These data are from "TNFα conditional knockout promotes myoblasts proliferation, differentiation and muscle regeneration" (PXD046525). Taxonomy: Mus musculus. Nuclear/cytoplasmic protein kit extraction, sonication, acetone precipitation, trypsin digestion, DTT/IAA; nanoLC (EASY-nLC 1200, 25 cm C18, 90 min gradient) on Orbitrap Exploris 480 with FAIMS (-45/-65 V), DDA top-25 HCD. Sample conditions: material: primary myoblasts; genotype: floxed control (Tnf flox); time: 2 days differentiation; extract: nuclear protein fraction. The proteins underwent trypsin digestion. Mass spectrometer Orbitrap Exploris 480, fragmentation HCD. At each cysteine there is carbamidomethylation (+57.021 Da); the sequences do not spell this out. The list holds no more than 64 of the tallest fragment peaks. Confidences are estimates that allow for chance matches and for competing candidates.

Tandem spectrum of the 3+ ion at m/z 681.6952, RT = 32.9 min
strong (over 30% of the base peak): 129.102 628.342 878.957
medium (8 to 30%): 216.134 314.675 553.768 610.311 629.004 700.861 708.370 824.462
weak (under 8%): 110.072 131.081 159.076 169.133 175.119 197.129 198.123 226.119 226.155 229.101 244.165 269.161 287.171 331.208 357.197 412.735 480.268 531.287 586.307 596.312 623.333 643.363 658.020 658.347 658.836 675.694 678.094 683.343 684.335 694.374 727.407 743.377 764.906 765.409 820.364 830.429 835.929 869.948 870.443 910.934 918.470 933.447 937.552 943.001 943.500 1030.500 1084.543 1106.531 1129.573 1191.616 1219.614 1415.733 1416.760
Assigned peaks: a2 at 131.081, b2 at 159.076, int PV-CO at 169.133, y1 at 175.119, int PV at 197.129, int SK-H2O at 198.123, int SK at 216.134, int KP at 226.155, int PM at 229.101, b3-H2O at 269.161, b3 at 287.171, y6(2+) at 314.675, y3 at 331.208, int KPM at 357.197, y8(2+) at 412.735, y5 at 531.287, b11(2+) at 553.768, y17(3+) at 586.307, b12(2+) at 610.311, y6 at 628.342, y18(3+) at 629.004, b6 at 643.363, b13(2+) at 658.836, precursor-H2O(3+) at 675.694, y14(2+) at 700.861, b14(2+) at 708.370, y7 at 727.407, y15(2+) at 764.906, y15(2+) isotope at 765.409, y8 at 824.462, y16(2+) at 830.429, y17-H2O(2+) at 869.948, y17-NH3(2+) at 870.443, y17(2+) at 878.957, y9 at 937.552, y18(2+) at 943.001, y18(2+) isotope at 943.500, b11 at 1106.531, a12 at 1191.616, b12 at 1219.614, b14 at 1415.733
Call: ASKPMKPAASDLPVPAEGVR with a sodium ion in place of a proton (+21.982 Da); the site is not settled
Assignment confidence: 0.90
Protein match: Caldesmon 1 (Cald1, E9QA15)
Organism: Mus musculus